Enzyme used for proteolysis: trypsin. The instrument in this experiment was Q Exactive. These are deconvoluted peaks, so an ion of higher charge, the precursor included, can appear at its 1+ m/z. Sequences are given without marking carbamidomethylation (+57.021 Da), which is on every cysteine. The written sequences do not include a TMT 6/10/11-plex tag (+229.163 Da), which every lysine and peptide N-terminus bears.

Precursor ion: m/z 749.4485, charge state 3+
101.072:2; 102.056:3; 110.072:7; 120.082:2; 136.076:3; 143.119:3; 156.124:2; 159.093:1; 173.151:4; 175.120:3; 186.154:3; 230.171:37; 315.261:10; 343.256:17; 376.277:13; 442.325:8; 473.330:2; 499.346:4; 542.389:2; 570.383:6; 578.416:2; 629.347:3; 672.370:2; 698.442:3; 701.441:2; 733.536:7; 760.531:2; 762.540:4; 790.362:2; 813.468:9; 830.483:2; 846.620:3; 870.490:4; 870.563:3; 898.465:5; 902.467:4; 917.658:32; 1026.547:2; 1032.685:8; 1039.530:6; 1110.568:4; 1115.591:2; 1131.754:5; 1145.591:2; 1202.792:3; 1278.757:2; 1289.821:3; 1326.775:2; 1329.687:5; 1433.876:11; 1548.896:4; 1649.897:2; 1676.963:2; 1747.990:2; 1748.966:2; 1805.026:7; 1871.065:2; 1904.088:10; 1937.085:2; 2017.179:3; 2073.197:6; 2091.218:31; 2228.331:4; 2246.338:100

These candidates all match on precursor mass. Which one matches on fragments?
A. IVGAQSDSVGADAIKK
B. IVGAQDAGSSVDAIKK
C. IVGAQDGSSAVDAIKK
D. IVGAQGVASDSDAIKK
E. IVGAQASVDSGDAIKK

Answer: C, IVGAQDGSSAVDAIKK. Count of matched b and y ions: 17 for A, 21 for B, 24 for C, 17 for D and 17 for E.

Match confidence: 0.99
Peak labels: 2246.338 prec, 230.171 intact tag, 917.658 y4, 343.256 b1, 376.277 y1, 1433.876 y10, 315.261 a1, 1904.088 y15, 813.468 b6, 1032.685 y5, 442.325 b2, 1805.026 y14, 733.536 y2, 570.383 b4, 1329.687 b12, 1131.754 y6, 499.346 b3, 870.490 b7, 1548.896 y11, 846.620 y3, 698.442 b5, 1202.792 y7, 1289.821 y8, 1871.065 b15, 1676.963 y12, 1115.591 b10, 1747.990 y13, 101.072 Imm-Q, 542.389 a4, 1026.547 b9-H2O